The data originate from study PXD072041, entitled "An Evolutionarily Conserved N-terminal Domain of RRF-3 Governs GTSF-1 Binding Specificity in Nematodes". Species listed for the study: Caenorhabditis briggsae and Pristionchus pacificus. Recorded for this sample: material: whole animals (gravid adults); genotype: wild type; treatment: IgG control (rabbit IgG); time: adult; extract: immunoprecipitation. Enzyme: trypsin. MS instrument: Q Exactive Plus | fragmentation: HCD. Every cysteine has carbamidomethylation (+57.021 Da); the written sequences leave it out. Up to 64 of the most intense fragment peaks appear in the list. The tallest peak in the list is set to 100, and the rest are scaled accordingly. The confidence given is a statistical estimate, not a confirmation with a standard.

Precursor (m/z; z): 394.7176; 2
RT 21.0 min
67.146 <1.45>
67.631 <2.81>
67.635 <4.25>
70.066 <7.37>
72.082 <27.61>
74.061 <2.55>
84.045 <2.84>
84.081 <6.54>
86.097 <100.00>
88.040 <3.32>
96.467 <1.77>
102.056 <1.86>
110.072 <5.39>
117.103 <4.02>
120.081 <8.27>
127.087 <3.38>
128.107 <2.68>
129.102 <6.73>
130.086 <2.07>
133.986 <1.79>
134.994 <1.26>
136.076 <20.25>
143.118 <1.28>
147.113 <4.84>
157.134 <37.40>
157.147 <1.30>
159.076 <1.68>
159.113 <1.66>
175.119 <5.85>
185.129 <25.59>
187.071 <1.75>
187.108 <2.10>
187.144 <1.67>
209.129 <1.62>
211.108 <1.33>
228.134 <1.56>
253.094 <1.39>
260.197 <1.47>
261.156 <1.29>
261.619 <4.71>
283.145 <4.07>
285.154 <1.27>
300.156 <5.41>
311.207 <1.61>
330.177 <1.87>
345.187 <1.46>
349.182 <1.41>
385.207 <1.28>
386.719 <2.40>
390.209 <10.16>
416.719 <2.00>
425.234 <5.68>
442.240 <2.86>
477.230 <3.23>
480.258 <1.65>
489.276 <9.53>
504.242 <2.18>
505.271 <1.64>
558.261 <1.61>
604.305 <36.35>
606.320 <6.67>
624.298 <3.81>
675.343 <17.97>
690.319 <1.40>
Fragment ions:
175.119,y1
489.276,y4
604.305,y5
675.343,y6
185.129,b2
300.156,b3
157.134,a2
159.076,AD-CO internal
159.113,SV-CO internal
187.071,AD internal
187.108,SV internal
228.134,VQ internal
72.082,imm V
84.045,imm Q-NH3
86.097,imm L/I
88.040,imm D
Candidates, best first:
  IADSVQR [50%]
  LAGAQSGGK [5%]
Another sequence also explains some of the peaks.
Precursor neutral mass: 787.421 Da